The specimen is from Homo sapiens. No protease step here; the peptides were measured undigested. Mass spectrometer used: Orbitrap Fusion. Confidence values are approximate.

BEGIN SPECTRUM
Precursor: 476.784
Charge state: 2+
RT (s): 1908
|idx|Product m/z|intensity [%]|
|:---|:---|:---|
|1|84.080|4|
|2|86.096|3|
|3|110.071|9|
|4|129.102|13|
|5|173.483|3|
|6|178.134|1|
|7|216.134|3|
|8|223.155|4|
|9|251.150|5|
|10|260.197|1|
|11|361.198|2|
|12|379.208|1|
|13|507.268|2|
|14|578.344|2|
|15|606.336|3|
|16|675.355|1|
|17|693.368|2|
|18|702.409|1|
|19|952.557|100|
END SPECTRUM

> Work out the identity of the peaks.
952.56 (p), 110.07 (immonium H), 251.15 (b2), 84.08 (immonium K-NH3), 223.16 (a2), 86.10 (immonium L/I), 606.34 (b6), 507.27 (b5), 361.20 (b3-H2O), 693.37 (b7), 578.34 (a6), 260.20 (y2), 675.36 (b7-H2O), 702.41 (y7), 379.21 (b3)

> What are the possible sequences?
HLQAGVSKL (confident, 99%)

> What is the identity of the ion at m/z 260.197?
It is y2 at m/z 260.197: the last 2 residues (KL), charge 1+.

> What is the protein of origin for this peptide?
Cytoplasmic dynein 2 heavy chain 1 (DYNC2H1, Q8NCM8), residues 2896 to 2904.

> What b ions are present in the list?
b2, b3, b5, b6 and b7.

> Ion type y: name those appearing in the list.
y2 and y7.